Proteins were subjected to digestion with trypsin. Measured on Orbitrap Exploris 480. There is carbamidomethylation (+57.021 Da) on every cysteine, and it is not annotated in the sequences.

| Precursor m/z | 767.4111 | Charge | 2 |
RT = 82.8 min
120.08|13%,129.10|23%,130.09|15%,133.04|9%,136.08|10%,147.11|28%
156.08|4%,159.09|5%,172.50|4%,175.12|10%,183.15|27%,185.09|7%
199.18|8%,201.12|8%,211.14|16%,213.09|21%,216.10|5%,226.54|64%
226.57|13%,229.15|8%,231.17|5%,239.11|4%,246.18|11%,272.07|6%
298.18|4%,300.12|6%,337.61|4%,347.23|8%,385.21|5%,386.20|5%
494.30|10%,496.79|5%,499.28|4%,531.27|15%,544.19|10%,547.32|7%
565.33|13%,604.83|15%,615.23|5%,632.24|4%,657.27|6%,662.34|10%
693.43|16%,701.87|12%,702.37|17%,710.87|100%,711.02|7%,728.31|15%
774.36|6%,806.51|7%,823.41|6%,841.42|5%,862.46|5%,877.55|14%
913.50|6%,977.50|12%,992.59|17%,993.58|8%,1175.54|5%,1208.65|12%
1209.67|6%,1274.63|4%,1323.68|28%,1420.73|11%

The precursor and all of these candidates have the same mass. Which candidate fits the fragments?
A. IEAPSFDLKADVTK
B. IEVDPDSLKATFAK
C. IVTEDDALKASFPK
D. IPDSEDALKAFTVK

Result: D, IPDSEDALKAFTVK. The matched b and y ions number 4 for A, 3 for B, 3 for C and 18 for D.

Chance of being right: 0.99
Fragment assignments:
* 710.87 = y(13)^2
* 147.11 = y(1)
* 1323.68 = y(12)
* 183.15 = a(2)
* 129.10 = y(1)-18
* 213.09 = int. PD
* 211.14 = b(2)
* 693.43 = y(6)
* 130.09 = y(1)-17
* 728.31 = b(7)
* 604.83 = y(11)^2
* 877.55 = y(8)
* 120.08 = imm F
* 565.33 = y(5)
* 1208.65 = y(11)
* 1420.73 = y(13)
* 246.18 = y(2)
* 544.19 = int. PDSED
* 662.34 = y(12)^2
* 494.30 = y(4)
* 347.23 = y(3)
* 229.15 = y(2)-17
* 201.12 = int. TV
* 547.32 = y(5)-18
* 806.51 = y(7)
* 185.09 = int. PD-28
* 300.12 = int. PDS
* 657.27 = b(6)
* 615.23 = int. PDSEDA
* 496.79 = y(9)^2
* 298.18 = a(3)